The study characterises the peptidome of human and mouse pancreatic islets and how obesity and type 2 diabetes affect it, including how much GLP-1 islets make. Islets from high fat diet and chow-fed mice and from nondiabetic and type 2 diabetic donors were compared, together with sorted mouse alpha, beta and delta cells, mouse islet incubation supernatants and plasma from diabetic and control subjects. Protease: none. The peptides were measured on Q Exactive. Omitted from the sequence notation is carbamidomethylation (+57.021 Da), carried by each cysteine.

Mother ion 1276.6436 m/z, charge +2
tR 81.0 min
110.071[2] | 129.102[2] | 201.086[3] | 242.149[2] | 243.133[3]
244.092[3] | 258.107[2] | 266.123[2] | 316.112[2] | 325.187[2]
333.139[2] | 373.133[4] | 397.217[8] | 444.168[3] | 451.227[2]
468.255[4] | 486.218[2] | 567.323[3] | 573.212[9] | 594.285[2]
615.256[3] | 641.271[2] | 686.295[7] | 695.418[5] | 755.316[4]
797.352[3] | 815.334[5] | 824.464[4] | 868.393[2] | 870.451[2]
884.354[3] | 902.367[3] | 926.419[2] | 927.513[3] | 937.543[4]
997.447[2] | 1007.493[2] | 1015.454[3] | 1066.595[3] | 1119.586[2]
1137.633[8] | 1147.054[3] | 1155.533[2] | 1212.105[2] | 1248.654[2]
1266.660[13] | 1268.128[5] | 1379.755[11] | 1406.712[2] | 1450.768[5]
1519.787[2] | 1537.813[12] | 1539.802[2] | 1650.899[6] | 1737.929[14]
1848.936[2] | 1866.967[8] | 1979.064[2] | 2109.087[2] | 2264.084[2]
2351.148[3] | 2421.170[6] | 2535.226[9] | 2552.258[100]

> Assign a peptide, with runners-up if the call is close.
AEDQELESLSAIEAELEKVAHQL (confidence 0.99)

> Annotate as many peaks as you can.
2552.258: precursor, 1737.929: y16, 1266.660: y11, 1537.813: y14, 1379.755: y12, 573.212: b5, 1866.967: y17, 1137.633: y10, 397.217: y3, 686.295: b6, 2421.170: b22, 1650.899: y15, 1450.768: y13, 1268.128: precursor-NH3^2, 815.334: b7, 695.418: y6, 373.133: internal EDQ, 468.255: y4, 824.464: y7, 937.543: y8, 444.168: b4, 1147.054: b21^2, 1066.595: y9, 902.367: b8, 244.092: internal DQ, 201.086: b2, 243.133: y2-NH3, 1015.454: b9, 567.323: y5, 884.354: b8-H2O, 451.227: y4-NH3, 2109.087: y19, 997.447: b9-H2O, 1248.654: y11-H2O, 110.071: immonium H, 258.107: internal QE, 316.112: b3, 242.149: y2-H2O, 266.123: internal HQ, 486.218: internal DQEL, 1848.936: y17-H2O, 1519.787: y14-H2O